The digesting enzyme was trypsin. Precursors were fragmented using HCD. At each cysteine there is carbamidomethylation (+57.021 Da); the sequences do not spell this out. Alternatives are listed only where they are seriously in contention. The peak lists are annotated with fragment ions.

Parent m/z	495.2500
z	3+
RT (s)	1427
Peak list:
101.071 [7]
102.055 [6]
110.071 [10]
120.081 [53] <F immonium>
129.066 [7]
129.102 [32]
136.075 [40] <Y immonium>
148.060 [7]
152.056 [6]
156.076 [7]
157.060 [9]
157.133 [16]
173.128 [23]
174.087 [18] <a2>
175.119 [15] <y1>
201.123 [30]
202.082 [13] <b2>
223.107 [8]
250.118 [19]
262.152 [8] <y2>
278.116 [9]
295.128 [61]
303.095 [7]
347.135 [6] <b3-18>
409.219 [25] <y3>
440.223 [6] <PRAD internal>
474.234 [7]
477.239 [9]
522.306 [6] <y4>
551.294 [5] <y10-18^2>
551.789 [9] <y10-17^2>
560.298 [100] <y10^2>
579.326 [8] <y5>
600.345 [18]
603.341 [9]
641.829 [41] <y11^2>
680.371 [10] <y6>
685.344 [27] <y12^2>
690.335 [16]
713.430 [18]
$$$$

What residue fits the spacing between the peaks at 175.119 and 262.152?
The match is serine (S): gap 87.033, residue mass 87.032.

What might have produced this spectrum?
NSYPRADTGLFSR - 99%

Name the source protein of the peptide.
Tripartite motif-containing protein 29 (TRIM29, Q14134), residues 151 to 163.

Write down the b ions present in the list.
b2.

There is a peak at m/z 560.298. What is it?
Ion y10^2 is the peak at m/z 560.298: the last 10 residues (PRADTGLFSR), charge 2+.

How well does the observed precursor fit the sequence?
Theory gives m/z 495.2478; the error is then +4.5 ppm.